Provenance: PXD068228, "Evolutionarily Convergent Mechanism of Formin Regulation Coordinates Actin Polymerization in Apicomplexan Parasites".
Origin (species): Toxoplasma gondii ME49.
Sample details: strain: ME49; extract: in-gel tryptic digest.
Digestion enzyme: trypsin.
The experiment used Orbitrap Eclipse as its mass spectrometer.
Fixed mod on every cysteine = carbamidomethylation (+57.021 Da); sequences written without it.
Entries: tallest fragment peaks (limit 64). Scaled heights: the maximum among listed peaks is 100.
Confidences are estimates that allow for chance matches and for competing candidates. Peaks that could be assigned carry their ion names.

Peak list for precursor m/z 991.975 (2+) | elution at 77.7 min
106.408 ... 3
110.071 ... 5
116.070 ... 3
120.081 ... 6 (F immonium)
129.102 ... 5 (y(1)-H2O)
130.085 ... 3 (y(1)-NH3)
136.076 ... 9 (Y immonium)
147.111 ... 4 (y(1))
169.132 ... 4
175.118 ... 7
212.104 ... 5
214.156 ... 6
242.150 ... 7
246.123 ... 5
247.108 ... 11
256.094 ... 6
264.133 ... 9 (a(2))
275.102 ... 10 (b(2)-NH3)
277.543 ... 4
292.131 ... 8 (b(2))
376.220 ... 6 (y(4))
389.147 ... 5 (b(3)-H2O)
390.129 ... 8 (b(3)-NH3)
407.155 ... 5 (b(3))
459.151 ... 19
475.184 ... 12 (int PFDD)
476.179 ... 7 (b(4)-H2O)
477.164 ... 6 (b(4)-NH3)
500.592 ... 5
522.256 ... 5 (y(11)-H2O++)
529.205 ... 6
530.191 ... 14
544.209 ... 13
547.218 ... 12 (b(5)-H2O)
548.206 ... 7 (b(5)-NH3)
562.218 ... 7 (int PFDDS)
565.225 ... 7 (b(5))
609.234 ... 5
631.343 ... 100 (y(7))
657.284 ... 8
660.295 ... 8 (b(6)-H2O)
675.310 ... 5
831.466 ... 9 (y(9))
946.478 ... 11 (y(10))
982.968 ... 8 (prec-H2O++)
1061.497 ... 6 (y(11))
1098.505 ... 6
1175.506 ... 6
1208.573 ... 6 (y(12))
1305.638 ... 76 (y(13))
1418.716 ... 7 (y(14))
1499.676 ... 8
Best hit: QYDSALPFDDSIPSASAAK, confident, 99%
Formula: C87H131N21O32
Calculated monoisotopic mass: 1981.9269 Da
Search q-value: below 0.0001
Protein: DnaJ domain-containing protein (TGME49_203380, S8GNH8)
Protein positions: 226-244
Organism: Toxoplasma gondii
Observed mass: 1981.935 Da
Stretches of unproven order: Q1-Y2, S4-A5, S11-I12, P13-A15, S16-A18